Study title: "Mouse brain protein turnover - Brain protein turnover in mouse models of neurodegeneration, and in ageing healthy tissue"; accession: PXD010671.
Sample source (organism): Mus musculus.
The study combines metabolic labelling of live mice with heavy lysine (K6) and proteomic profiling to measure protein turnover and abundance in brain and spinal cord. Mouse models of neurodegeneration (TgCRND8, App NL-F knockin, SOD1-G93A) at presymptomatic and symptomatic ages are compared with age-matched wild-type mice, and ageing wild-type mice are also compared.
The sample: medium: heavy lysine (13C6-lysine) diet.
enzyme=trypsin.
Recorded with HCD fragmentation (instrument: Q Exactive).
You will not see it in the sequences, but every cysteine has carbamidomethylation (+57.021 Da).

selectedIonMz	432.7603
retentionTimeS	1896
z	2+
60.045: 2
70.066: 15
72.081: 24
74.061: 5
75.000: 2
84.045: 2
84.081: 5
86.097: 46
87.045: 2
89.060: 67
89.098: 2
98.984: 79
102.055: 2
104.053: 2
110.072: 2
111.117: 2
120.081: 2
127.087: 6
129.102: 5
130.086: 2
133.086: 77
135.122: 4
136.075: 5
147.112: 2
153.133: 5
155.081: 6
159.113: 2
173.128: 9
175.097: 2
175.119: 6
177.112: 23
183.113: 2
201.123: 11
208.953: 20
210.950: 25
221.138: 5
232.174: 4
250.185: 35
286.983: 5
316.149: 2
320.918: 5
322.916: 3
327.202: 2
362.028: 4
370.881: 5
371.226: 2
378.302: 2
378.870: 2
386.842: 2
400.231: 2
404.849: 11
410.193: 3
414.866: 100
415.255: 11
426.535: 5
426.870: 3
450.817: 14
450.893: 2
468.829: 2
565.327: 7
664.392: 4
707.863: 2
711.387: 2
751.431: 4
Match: LSVTVDPK(+6.02) (prob. 75%)
Precursor neutral mass: 863.506 Da
Annotation: 60.045 -> Imm-S; 70.066 -> Imm-P; 72.081 -> Imm-V; 74.061 -> Imm-T; 86.097 -> Imm-L/I; 135.122 -> y1-H2O; 153.133 -> y1; 173.128 -> a2; 183.113 -> b2-H2O; 201.123 -> b2; 232.174 -> y2-H2O; 250.185 -> y2; 316.149 -> internal-TVD; 565.327 -> y5; 664.392 -> y6; 751.431 -> y7